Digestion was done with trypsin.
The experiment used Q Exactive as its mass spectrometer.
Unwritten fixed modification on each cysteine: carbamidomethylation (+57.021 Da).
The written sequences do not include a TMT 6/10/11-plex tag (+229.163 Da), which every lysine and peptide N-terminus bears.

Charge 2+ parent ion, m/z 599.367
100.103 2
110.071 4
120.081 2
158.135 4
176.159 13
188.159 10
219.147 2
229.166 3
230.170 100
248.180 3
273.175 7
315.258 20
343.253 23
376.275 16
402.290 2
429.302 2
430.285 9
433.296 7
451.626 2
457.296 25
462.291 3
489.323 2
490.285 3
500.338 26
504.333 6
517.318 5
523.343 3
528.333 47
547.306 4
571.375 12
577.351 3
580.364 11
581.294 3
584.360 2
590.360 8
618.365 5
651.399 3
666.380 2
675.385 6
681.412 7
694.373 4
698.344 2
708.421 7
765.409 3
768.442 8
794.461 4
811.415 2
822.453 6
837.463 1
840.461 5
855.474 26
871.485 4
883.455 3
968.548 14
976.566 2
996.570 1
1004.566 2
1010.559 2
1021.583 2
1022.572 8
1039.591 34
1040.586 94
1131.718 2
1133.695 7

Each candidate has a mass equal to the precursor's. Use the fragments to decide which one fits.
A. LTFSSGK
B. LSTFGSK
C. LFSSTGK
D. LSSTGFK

The answer is LSSTGFK, option D. b and y ions matched in the spectrum: 5 for A, 6 for B, 7 for C and 12 for D.

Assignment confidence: confident, 99%
Marked peaks: 376.275 y1, 523.343 y2, 580.364 y3, 681.412 y4, 768.442 y5, 855.474 y6, 343.253 b1, 430.285 b2, 517.318 b3, 618.365 b4, 675.385 b5, 822.453 b6, 837.463 y6-H2O, 315.258 a1, 402.290 a2, 489.323 a3, 794.461 a6, 590.360 precursor-H2O^2+, 120.081 imm F, 230.170 cleaved tag